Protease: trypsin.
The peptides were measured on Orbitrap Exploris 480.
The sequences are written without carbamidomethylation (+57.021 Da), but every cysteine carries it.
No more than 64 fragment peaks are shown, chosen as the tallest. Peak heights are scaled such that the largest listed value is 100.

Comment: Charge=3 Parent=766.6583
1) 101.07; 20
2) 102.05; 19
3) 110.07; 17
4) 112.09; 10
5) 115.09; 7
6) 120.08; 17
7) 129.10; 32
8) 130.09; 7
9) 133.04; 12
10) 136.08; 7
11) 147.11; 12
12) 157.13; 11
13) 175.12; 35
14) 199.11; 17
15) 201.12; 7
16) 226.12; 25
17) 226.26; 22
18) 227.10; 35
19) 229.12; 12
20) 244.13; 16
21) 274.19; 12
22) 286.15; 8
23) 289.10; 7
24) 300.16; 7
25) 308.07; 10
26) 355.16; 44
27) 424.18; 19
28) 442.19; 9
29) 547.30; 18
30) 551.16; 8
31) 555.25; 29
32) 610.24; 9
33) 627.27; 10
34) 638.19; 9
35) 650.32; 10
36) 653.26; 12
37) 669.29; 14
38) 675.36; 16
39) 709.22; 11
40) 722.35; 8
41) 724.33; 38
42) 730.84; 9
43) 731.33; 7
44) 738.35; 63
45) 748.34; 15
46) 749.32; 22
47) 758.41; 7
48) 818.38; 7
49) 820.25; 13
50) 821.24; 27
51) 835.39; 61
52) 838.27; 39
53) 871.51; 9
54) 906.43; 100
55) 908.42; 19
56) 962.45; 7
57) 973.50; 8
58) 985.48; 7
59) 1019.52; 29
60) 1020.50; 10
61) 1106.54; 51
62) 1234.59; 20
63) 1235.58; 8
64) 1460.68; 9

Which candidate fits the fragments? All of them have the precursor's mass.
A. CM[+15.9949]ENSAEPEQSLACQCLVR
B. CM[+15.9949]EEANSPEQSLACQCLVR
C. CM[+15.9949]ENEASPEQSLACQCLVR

The answer is A. b and y ions that find a matching peak: 16 for A, 13 for B and 14 for C.

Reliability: 0.99
Ion assignments: Q immonium 101.07, E immonium 102.05, R-NH3 immonium 112.09, a_1 133.04, y_1 175.12, int EP-CO 199.11, int SL 201.12, int EP 227.10, y_2 274.19, int CQ 289.10, b_2 308.07, int PEQS 442.19, y_4 547.30, b_4 551.16, b_5 638.19, y_5 675.36, b_6 709.22, y_12-NH3++ 722.35, y_12++ 730.84, b_7-H2O 820.25, b_7-NH3 821.24, y_6 835.39, b_7 838.27, y_7 906.43, y_8 1019.52, y_9 1106.54, y_10 1234.59, y_12 1460.68